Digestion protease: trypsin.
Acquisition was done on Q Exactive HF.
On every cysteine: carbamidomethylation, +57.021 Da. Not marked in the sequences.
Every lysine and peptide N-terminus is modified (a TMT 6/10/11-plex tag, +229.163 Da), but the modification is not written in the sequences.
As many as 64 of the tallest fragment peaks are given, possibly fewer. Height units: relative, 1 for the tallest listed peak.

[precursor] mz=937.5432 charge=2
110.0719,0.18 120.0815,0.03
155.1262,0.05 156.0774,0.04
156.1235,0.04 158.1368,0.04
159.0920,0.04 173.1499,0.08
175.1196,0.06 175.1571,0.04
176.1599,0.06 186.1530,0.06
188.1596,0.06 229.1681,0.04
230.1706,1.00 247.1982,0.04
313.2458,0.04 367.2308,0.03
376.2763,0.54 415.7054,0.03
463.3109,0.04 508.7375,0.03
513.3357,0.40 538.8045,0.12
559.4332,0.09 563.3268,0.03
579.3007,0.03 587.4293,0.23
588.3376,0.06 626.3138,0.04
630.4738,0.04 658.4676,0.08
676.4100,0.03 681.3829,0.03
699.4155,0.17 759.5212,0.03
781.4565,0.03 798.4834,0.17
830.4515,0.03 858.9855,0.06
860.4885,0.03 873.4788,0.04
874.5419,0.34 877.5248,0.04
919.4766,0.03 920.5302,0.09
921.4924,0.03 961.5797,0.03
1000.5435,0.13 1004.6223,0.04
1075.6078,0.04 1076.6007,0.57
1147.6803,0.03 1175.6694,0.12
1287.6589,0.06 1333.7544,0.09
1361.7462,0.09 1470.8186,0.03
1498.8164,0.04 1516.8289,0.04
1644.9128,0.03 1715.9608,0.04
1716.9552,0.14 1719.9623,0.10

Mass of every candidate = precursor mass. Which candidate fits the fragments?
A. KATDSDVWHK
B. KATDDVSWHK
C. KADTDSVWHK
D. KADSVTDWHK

Choose A, KATDSDVWHK. The counts of b and y ions that match are 18 for A, 14 for B, 16 for C and 11 for D.

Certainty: confident
Peak annotations:
imm. H 110.0719
imm. W 159.0920
cleaved tag 230.1706
y1 376.2763
y2 513.3357
b6(2+) 538.8045
a1 559.4332
b1 587.4293
b7(2+) 588.3376
a2 630.4738
b2 658.4676
b8(2+) 681.3829
y3 699.4155
b3 759.5212
y4-NH3 781.4565
y4 798.4834
b4 874.5419
b5 961.5797
y6 1000.5435
b6 1076.6007
a7 1147.6803
b7 1175.6694
y9 1287.6589
a8 1333.7544
b8 1361.7462
a9 1470.8186
b9 1498.8164